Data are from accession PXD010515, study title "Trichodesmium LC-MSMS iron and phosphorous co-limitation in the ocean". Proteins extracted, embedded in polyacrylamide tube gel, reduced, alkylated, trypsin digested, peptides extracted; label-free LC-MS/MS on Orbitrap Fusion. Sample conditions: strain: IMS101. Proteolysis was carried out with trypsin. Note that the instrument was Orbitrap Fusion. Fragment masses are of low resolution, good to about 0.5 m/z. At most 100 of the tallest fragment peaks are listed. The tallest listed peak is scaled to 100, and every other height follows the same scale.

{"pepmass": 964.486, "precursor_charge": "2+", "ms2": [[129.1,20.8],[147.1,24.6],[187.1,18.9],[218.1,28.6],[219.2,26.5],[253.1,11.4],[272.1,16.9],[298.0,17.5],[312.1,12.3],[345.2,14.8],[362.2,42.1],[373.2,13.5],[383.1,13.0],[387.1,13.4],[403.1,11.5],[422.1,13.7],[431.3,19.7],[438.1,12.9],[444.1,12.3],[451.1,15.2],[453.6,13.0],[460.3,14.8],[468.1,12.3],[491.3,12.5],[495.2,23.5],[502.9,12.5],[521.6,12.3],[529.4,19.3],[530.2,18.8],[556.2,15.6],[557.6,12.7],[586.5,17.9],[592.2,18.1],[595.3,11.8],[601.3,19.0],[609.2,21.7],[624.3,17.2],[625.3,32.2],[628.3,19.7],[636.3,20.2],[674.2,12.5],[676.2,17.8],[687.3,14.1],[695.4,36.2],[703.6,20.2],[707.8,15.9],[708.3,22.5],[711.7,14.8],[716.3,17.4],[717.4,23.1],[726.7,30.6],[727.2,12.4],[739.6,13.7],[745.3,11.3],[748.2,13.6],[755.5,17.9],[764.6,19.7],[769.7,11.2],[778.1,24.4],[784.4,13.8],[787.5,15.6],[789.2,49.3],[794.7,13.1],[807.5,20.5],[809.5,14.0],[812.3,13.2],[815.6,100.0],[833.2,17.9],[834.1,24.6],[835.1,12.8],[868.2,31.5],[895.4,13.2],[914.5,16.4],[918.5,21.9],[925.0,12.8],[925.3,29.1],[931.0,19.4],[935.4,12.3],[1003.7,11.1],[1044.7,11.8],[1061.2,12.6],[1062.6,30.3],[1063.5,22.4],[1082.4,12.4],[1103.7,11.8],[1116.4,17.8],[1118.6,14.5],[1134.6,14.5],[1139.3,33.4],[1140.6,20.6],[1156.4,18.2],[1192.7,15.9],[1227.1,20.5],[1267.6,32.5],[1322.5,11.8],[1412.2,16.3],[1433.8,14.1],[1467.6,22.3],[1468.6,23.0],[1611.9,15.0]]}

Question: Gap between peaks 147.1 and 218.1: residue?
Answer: The residue matching the gap of 71.0 is alanine (A), residue mass 71.0.

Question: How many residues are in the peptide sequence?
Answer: 18 amino acid residues.

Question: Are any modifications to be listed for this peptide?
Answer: No, nothing to report.

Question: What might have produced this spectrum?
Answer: FVDVSLKEDTVAEGGYAK
Posterior probability: 99%
Other possibilities: none in contention

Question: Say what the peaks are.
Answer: y1 at 147.1, y2 at 218.1, y4 at 438.1, y5 at 495.2, y6 at 624.3, y7 at 695.4, y9 at 895.4, y11 at 1139.3, y12 at 1267.6, y14 at 1467.6, b3 at 362.2, b7 at 789.2, b8 at 918.5, b10 at 1134.6, b13 at 1433.8, y1-18 at 129.1, y12-18(2+) at 625.3, b5-18 at 530.2, b10-18 at 1116.4, y14 M+1 at 1468.6